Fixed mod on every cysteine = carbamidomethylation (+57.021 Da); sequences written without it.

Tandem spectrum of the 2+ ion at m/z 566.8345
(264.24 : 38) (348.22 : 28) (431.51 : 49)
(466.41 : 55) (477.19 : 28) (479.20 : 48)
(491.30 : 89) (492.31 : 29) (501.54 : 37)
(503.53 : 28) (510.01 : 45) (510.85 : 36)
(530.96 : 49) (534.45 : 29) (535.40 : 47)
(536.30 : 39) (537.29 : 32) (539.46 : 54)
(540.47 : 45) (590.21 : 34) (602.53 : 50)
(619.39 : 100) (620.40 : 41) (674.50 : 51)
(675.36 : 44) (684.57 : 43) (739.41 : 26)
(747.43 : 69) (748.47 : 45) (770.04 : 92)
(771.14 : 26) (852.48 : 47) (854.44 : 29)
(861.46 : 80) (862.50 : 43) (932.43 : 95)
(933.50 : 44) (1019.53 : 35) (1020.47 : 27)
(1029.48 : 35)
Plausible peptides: {"LSANQQNILK(+4.03)": "confident, 99%"}
Modified residues: a SILAC label on K10
Chemical formula: C48H81[2H]4N15O16
Monoisotopic mass: 1131.6550 Da
Precursor error: -0.5 ppm
Matched intensity: 41%
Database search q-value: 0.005
Protein match: Transmembrane protein 33 (TMEM33, P57088)
Position in protein: 149-158
Protein's organism: Homo sapiens
Neutral mass: 1131.654 Da
Residues whose order the peaks leave open: N7-I8, L9-K10
Ion assignments: [(619.39, "y5"), (932.43, "y8"), (491.30, "y4"), (861.46, "y7"), (747.43, "y6"), (431.51, "y7(2+)"), (933.50, "y8 iso1"), (862.50, "y7 iso1"), (620.40, "y5 iso1"), (264.24, "y2"), (1019.53, "y9"), (492.31, "y4 iso1"), (1020.47, "y9 iso1"), (739.41, "b7-NH3")]

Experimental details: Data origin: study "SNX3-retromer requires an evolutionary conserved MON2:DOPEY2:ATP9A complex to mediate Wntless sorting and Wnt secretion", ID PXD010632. The biological source of the sample is Homo sapiens. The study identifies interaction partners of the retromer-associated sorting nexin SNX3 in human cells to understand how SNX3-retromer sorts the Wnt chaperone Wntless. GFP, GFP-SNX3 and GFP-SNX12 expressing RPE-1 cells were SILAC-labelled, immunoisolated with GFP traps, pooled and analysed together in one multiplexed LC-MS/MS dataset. Enzyme: trypsin. The mass spectrometer used was LTQ Orbitrap Velos, with CID as the fragmentation method. MS2 resolution: low (0.5 m/z tolerance).